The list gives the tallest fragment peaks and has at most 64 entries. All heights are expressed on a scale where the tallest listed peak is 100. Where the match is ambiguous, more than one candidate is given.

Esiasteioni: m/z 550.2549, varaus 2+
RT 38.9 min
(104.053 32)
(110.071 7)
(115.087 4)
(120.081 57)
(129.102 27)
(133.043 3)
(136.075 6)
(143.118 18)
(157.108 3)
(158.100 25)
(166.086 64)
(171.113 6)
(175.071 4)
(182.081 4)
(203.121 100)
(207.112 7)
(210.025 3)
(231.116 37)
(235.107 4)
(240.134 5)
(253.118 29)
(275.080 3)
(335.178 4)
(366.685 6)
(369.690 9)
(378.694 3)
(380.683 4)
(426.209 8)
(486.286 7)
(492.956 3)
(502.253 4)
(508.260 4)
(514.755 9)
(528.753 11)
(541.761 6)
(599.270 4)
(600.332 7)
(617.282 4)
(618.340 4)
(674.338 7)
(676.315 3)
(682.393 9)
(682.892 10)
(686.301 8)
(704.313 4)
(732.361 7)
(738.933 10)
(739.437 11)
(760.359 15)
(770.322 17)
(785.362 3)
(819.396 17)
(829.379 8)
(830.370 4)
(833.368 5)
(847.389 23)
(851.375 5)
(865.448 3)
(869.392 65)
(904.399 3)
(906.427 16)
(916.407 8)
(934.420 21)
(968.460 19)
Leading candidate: MVVRNC[Carbamidomethyl]SSF
Confidence: confident, 99%
Other possibilities: n/a
Mods: carbamidomethylation on C6
Elemental formula: C45H74N14O14S2
Theoretical neutral mass: 1098.4950 Da
Explained intensity: 68%
Backbone bonds with an ion: 8 of 8
From protein: Large ribosomal subunit protein eL28 (RPL28, P46779)
Location: 8-16
Species: Homo sapiens
Order taken from the database: none
Explained peaks:
- M immonium, 104.053
- F immonium, 120.081
- C(cam) immonium, 133.043
- y1, 166.086
- internal-SS, 175.071
- a2, 203.121
- b2, 231.116
- y2-H2O, 235.107
- y2, 253.118
- internal-NC[Carbamidomethyl], 275.080
- b6++, 380.683
- b4, 486.286
- b5, 600.332
- a6, 732.361
- b6, 760.359
- y6, 770.322
- a7, 819.396
- b7-H2O, 829.379
- b7-NH3, 830.370
- b7, 847.389
- y7-H2O, 851.375
- y7, 869.392
- a8, 906.427
- b8-H2O, 916.407
- b8, 934.420
- y8, 968.460

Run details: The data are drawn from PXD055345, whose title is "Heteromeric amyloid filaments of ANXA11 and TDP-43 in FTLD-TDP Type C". The sample was obtained from Homo sapiens. The sample: material: prefrontal cortex, sarkosyl-insoluble filament extract; clinical group: FTLD-TDP type C; extract: sarkosyl-insoluble, chymotrypsin digest; fraction: 3. Proteins were cut into peptides with chymotrypsin. Instrument: Q Exactive Plus (fragmentation by HCD).